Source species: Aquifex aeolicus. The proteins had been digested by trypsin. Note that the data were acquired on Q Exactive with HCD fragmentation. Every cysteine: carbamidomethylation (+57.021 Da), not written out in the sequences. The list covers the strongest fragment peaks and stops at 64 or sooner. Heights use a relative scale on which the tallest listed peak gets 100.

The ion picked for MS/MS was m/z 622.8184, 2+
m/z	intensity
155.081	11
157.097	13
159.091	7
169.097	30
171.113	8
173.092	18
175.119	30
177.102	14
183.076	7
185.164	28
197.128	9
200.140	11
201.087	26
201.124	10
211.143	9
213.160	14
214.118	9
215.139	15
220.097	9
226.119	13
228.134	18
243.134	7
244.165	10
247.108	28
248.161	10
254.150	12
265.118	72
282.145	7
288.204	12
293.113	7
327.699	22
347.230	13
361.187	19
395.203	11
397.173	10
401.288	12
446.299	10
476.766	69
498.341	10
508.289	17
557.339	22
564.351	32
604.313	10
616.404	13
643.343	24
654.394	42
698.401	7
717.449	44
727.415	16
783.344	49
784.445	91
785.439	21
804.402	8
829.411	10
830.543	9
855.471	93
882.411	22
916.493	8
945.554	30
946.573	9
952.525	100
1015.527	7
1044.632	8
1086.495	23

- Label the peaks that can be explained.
  - y8, 952.525
- y7, 855.471
- a2, 265.118
- y8 2+, 476.766
- y4, 564.351
- y1, 175.119
- y5, 727.415
- internal PAG, 226.119
- y2, 288.204
- y3, 401.288
- b2, 293.113

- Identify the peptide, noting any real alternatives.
  EYPAGYYILR - 0.99